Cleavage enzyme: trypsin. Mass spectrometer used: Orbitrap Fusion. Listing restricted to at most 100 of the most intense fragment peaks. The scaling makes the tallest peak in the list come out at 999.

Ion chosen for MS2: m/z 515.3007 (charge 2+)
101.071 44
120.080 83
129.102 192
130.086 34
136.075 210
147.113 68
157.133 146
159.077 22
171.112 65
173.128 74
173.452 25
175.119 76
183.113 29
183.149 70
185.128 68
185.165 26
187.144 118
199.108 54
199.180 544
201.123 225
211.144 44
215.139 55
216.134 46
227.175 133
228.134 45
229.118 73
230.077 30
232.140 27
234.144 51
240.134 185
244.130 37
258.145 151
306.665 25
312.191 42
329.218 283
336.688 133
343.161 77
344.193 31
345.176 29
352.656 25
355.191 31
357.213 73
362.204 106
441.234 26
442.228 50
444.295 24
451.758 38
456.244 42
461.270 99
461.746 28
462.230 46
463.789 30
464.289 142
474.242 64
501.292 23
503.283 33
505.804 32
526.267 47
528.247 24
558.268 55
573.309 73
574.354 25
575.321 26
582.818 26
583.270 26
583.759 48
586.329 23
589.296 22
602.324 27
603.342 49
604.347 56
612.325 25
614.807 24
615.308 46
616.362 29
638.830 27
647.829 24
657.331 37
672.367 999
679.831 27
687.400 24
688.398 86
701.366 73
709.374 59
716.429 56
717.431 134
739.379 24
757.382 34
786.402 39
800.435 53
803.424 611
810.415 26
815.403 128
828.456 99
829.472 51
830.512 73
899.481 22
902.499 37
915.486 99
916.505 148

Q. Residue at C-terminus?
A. Lysine, i.e. K.

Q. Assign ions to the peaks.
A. 101.07 [imm Q], 129.10 [y1-H2O], 130.09 [y1-NH3], 147.11 [y1], 199.18 [a2], 216.13 [y2-H2O], 227.18 [b2], 234.14 [y2], 343.16 [internal-IDN], 344.19 [y3-H2O], 345.18 [y3-NH3], 362.20 [y3], 442.23 [internal-DNLV], 456.24 [b4], 461.27 [y4], 574.35 [y5], 688.40 [y6], 786.40 [y7-NH3], 803.42 [y7], 899.48 [y8-NH3], 916.51 [y8]

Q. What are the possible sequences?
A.
1. IIDNLVQSK (confident, 99%)
Probably co-isolated: ISGVPITEGR, 2+, precursor 514.79. Ions: 175.12 [y1], 201.12 [b2], 232.14 [y2], 258.15 [b3], 357.21 [b4], 462.23 [y4], 672.37 [y6], 828.46 [y8], 915.49 [y9]